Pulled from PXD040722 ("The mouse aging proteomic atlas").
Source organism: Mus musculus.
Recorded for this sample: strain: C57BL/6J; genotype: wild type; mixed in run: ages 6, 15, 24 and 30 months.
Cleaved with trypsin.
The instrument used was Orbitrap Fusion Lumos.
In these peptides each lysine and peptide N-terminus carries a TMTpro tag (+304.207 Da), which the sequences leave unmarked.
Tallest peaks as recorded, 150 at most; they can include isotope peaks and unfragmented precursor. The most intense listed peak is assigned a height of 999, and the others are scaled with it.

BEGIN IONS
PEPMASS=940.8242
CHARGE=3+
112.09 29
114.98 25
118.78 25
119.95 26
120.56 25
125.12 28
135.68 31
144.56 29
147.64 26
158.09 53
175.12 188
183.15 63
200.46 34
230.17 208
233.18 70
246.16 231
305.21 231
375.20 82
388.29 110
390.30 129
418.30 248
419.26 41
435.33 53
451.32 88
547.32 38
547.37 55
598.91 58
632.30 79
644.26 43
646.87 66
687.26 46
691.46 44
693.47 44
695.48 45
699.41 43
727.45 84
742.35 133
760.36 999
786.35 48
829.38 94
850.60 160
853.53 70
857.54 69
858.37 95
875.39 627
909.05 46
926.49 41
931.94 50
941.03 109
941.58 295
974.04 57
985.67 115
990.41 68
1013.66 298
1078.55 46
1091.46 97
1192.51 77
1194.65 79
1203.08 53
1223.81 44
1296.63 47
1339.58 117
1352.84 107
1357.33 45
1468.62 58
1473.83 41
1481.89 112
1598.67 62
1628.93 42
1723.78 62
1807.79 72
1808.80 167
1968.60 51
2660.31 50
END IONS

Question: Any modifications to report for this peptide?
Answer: Yes, namely deamidation on N12.

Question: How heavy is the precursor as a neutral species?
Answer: 2819.451 Da, the result of (m/z minus 1.00728) times 3.

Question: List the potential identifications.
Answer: LKYPLEEFTTDN[Deamidated]QQEEAR
Assignment confidence: near certain
Runners-up: nothing close

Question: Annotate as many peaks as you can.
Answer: 760.36 -> y6, 875.39 -> y7, 1013.66 -> b3, 418.30 -> b1, 305.21 -> whole tag, 246.16 -> y2, 175.12 -> y1, 850.60 -> b2, 742.35 -> y6-H2O, 390.30 -> a1, 1339.58 -> y11, 985.67 -> a3, 1481.89 -> b7, 1352.84 -> b6, 1091.46 -> y9, 375.20 -> y3, 632.30 -> y5, 1192.51 -> y10, 1807.79 -> y15, 990.41 -> y8, 1468.62 -> y12, 158.09 -> y1-NH3, 1223.81 -> b5, 112.09 -> imm(R-NH3)

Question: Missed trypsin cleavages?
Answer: 1 found, after K2.

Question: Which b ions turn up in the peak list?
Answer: b1, b2, b3, b5, b6 and b7.